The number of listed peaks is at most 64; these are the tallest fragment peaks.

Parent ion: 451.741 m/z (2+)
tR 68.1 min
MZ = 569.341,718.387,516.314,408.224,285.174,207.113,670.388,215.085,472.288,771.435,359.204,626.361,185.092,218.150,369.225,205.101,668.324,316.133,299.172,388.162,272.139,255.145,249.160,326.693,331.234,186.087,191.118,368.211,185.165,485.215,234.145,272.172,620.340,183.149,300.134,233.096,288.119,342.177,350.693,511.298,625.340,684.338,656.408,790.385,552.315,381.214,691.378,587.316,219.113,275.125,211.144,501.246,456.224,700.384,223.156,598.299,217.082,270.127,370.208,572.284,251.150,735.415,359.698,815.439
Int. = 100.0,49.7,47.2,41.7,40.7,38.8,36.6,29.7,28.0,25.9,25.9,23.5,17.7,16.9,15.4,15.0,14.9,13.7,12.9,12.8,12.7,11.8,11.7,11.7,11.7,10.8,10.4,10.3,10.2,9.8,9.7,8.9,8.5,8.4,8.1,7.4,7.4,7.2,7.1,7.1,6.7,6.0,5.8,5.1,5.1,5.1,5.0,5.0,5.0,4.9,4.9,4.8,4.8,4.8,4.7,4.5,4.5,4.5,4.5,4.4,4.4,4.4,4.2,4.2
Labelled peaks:
* 218.150 = y_2 +AK
* 331.234 = y_3 +L
* 516.314 = y_5 +GQ
* 718.387 = y_6 +W[Oxidation]
* 359.698 = y_6^2
* 815.439 = y_7 +P
* 408.224 = y_7^2
* 185.092 = b_2 +SP
* 299.172 = int. GQL
* 370.208 = int. GQLA
* 388.162 = int. W[Oxidation]GQ
* 485.215 = int. PW[Oxidation]GQ
* 501.246 = int. W[Oxidation]GQL
* 598.299 = int. PW[Oxidation]GQL
Plausible peptides: {"SPW[Oxidation]GQLAK": "90%"}
Chemical formula: C41H63N11O12 | Theoretical neutral mass: 901.4658 Da | Explained intensity: 27% | Bond coverage: 5 of 7 | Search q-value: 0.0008

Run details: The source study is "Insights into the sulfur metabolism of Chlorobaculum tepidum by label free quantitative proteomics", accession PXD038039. organism=Chlorobaculum tepidum TLS. Proteins were cut into peptides with trypsin. Which fragmentation method? HCD.